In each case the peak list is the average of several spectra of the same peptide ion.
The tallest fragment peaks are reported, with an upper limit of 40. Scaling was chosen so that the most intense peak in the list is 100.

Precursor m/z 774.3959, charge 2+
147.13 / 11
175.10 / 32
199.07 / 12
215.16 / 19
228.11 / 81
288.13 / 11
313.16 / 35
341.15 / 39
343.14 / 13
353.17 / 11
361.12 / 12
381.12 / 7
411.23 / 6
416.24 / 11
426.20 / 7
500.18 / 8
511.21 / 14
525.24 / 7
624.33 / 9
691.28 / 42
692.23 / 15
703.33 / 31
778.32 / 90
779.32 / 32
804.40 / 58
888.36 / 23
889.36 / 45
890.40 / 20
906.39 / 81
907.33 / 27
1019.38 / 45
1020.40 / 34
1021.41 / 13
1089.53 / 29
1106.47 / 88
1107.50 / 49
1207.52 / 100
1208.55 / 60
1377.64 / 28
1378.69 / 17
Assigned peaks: 175.10 -> y1; 691.28 -> y6; 778.32 -> y7; 906.39 -> y8; 1019.38 -> y9; 1106.47 -> y10; 1207.52 -> y11; 1377.64 -> y13; 228.11 -> b3; 341.15 -> b4; 888.36 -> y8-H2O; 889.36 -> y8-NH3; 1089.53 -> y10-NH3; 511.21 -> b6-H2O; 624.33 -> b7-H2O; 313.16 -> a4; 692.23 -> y6 13C; 779.32 -> y7 13C; 890.40 -> y8-NH3 13C; 907.33 -> y8 13C; 1020.40 -> y9 13C; 1107.50 -> y10 13C; 1208.55 -> y11 13C; 1378.69 -> y13 13C
Sequence: AVGLTSLQSGMDNVR
Match probability: 99%
Formula: C63H110N20O23S
Calculated monoisotopic mass: 1546.7773 Da
From protein: Ferredoxin--nitrite reductase, chloroplastic (NIR, P17847)
Residues: 170-184
Protein's organism: Zea mays

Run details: The sample material stems from Zea mays. The technique used to fragment the peptides was HCD. Low-resolution MS/MS; allow 0.5 m/z on fragment masses.